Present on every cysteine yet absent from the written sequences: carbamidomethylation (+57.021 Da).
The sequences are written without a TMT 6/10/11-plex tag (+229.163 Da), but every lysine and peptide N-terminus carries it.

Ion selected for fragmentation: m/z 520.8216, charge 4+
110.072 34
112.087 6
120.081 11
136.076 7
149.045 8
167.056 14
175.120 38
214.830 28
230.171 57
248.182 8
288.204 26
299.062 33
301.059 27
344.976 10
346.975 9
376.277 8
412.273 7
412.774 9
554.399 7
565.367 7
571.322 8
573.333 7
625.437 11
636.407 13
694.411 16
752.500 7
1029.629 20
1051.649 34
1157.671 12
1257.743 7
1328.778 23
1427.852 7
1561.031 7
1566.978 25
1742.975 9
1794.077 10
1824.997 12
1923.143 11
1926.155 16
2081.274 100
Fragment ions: 175.120 y1; 288.204 y2; 571.322 y5; 1029.629 y7; 1257.743 y9; 1328.778 y10; 1427.852 y11; 752.500 b5; 412.273 b6++; 1051.649 b8; 1566.978 b11; 565.367 b3-NH3; 636.407 b4-NH3; 554.399 a3; 112.087 R-NH3 immonium; 230.171 tag ion
Interpretation: RPVAVALDTKGPEIR (0.99)
Mods: only the fixed ones
Error: +0.1 ppm
Intensity explained: 41%
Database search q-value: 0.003
Organism: Homo sapiens
Precursor neutral mass: 2079.257 Da
Termini: one end was not made by the enzyme
Stretches of unproven order: R1-A4, L7-D8, T9-K10, P12-E13

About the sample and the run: Origin (species): Homo sapiens. Conditions of this sample: strain: iPSC line with NKX2-1 GFP and SFTPC tdTomato reporters; material: iPSC-derived alveolar epithelial type 2 cells; genotype: doxycycline-inducible KRAS G12D in AAVS1; extract: whole proteome; tmt mix: doxycycline vs vehicle. Cleaved with trypsin. Spectra from Q Exactive HF-X. Processing: isotope clusters collapsed and converted to charge 1; other peaks left as measured.